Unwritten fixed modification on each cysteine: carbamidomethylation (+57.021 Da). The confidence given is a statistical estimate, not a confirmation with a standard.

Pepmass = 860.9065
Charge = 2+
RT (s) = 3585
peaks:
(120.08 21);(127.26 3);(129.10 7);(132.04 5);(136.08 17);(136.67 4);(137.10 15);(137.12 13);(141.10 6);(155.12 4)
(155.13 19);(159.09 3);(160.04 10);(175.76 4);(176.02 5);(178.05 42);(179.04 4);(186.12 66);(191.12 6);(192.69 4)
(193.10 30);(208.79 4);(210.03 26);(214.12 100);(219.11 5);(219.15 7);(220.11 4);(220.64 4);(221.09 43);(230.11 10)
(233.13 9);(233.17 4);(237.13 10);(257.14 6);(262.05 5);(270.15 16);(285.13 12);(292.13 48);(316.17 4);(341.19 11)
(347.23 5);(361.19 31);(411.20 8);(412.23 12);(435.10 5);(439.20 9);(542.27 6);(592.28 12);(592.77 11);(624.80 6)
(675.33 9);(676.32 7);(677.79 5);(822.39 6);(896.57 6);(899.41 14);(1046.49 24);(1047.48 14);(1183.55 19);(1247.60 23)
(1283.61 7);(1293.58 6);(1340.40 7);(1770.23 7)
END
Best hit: GYAFVHFETQEAADK(+8)
Probability correct: 99%
Mods: a heavy SILAC label on K15 | Elemental formula: C72[13C]6H109N17[15N]2O25 | Precursor error: +0.0 ppm | Bond coverage: 10 of 14 | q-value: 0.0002 | Protein: Polyadenylate-binding protein 4 (PABPC4, Q13310) | Protein's organism: Homo sapiens | Neutral mass: 1719.798 Da
Peaks accounted for: 155.13: y1, 270.15: y2, 341.19: y3, 412.23: y4, 899.41: y8, 1046.49: y9, 1183.55: y10, 592.28: y10^2+, 221.09: b2, 292.13: b3, 439.20: b4, 675.33: b6, 822.39: b7, 137.12: y1-H2O, 193.10: a2, 411.20: a4, 120.08: F immonium, 136.08: Y immonium

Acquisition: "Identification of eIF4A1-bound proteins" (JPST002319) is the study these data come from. The sample was sourced from Homo sapiens. Recorded for this sample: strain: HEK293; material: cells; extract: streptavidin pulldown; silac mix: light naive cells vs heavy SBP-tagged eIF4A1-expressing cells. Protease used: trypsin. The spectra were recorded on Q Exactive.